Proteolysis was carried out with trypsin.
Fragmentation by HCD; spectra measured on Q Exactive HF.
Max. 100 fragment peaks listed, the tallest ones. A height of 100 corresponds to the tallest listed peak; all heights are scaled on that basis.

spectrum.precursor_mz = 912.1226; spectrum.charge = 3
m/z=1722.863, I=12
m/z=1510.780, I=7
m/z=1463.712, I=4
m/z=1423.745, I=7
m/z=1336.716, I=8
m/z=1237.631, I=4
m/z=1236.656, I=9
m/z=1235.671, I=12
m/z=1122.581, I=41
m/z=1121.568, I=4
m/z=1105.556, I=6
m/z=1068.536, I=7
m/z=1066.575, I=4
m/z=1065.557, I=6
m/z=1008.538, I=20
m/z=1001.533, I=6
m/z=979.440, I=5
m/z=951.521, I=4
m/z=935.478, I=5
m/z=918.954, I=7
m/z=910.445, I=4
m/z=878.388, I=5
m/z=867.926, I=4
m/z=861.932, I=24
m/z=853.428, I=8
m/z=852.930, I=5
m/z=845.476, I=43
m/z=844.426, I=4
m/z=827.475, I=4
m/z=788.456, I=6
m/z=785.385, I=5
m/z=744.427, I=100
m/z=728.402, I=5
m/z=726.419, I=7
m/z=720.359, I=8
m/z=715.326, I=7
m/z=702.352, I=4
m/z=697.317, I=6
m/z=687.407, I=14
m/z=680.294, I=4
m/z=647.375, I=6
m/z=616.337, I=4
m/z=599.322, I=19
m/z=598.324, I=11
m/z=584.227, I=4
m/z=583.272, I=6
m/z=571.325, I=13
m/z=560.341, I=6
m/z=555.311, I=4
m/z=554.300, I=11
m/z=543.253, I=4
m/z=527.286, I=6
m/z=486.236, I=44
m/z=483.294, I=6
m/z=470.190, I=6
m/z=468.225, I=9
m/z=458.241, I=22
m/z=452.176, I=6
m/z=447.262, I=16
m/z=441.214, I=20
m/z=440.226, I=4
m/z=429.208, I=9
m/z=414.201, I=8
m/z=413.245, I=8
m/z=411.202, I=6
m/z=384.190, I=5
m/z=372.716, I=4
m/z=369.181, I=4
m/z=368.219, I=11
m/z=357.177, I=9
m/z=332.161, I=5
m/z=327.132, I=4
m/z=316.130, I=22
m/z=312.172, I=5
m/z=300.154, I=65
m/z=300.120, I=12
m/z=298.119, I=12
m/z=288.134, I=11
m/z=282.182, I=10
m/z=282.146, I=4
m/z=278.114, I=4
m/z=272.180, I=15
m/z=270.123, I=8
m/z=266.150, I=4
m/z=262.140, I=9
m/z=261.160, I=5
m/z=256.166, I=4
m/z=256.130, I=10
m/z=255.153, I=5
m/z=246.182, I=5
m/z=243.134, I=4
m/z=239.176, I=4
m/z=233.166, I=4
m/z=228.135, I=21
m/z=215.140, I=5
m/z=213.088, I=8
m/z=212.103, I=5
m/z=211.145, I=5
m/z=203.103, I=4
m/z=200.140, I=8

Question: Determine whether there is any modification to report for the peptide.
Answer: The answer is yes: carbamidomethylation on K22.

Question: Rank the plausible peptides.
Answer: GLEWIGEINPDSSTINYTPSLK[+57.0215]DK (probable)

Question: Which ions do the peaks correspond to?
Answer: 262.140 -> y2, 447.262 -> y3, 560.341 -> y4, 647.375 -> y5, 744.427 -> y6, 372.716 -> y6^2, 845.476 -> y7, 1008.538 -> y8, 1122.581 -> y9, 1235.671 -> y10, 1336.716 -> y11, 1423.745 -> y12, 1510.780 -> y13, 1722.863 -> y15, 861.932 -> y15^2, 918.954 -> y16^2, 1068.536 -> y19^2, 300.154 -> b3, 486.236 -> b4, 599.322 -> b5, 785.385 -> b7, 726.419 -> y6-H2O, 1105.556 -> y9-NH3, 852.930 -> y15-H2O^2, 910.445 -> y16-NH3^2, 282.146 -> b3-H2O, 468.225 -> b4-H2O, 458.241 -> a4, 571.325 -> a5, 200.140 -> int IN-CO, 212.103 -> int NP, 213.088 -> int PD, 215.140 -> int TI, 228.135 -> int IN, 243.134 -> int LE, 278.114 -> int NY, 288.134 -> int EW-CO, 298.119 -> int EW-H2O, 300.120 -> int PDS, 316.130 -> int EW, 327.132 -> int NPD, 357.177 -> int EIN, 414.201 -> int GEIN, 483.294 -> int PSLK[+57.0215], 598.324 -> int PSLK[+57.0215]D, 853.428 -> y15-H2O^2 M+1

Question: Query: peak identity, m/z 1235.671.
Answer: Ion: y10. m/z: 1235.671. Corresponds to the last 10 residues (INYTPSLKDK), charge 1+.

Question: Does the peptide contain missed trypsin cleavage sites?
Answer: It has none.